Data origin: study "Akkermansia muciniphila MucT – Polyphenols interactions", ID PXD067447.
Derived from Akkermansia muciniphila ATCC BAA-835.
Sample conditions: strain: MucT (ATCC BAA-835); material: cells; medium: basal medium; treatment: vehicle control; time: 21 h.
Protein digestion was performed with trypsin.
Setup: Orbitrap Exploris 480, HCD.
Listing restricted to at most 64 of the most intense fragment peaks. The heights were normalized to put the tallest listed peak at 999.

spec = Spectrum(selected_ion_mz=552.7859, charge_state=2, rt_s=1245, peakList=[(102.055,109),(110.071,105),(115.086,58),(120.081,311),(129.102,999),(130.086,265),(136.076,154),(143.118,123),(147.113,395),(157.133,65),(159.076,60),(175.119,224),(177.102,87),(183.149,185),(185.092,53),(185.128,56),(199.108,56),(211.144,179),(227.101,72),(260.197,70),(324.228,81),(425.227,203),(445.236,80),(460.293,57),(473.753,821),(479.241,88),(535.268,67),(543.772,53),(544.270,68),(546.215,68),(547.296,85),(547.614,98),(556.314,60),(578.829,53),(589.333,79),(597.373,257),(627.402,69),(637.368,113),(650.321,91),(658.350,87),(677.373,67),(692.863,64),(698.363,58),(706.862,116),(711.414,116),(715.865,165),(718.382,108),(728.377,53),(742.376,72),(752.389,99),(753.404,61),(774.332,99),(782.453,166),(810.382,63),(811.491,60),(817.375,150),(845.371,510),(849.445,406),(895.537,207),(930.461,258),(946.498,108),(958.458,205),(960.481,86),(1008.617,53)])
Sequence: GWDRMAGAIK (very likely)
Mods: none | Formula: C48H77N15O13S | Calculated monoisotopic mass: 1103.5546 Da | Explained intensity: 32% | Bond coverage: 3 of 9 | Neutral mass: 1103.557 Da | Order not shown by the fragments: G1-G7
Peak identities:
147.113 y(1) +K
260.197 y(2) +I
774.332 b(7)
845.371 b(8) +A
958.458 b(9) +I
129.102 y(1)-H2O
130.086 y(1)-NH3
817.375 a(8)
930.461 a(9)
544.270 p-NH3^2+